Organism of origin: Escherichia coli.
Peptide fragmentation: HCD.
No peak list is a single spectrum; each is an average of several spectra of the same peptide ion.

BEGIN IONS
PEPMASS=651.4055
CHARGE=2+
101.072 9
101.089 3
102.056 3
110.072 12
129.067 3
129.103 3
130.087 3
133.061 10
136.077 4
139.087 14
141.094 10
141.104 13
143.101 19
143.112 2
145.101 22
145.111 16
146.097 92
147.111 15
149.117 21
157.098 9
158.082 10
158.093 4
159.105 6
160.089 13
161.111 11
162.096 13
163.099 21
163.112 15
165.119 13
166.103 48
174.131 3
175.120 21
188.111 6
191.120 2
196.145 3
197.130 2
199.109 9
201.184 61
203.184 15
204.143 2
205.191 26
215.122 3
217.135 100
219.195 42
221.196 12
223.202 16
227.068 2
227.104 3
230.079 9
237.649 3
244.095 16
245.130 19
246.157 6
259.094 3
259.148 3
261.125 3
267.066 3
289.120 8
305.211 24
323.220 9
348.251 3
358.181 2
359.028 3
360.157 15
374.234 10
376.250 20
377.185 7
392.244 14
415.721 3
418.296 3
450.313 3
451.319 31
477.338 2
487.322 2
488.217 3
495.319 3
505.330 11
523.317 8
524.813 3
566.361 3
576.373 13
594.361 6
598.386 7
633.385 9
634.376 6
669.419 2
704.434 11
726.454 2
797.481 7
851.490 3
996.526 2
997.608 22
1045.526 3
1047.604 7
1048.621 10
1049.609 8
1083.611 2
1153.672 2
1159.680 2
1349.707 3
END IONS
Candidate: [+304.2054]-SLAGAFK[+304.2054], very likely, 90%
Modified residues: an iTRAQ 8-plex tag on the N-terminus and an iTRAQ 8-plex tag on K7 | Theoretical neutral mass: 1300.7964 Da | Bond coverage: 6 of 6 | Protein match: Mechanosensing system component YbdG (ybdG, P0AAT4) | Species: Escherichia coli | Order not fixed by the main ion series: none
Fragment annotation: y1+ (451.32), tag ion (305.21), b1+ (392.24), b3+ (576.37), b2+ (505.33), b5+ (704.43), b4+ (633.39), y2+ (598.39), y5+ (797.48), b6+ (851.49), a2+ (477.34), b2-H2O+ (487.32), y4+ (726.45), y3+ (669.42)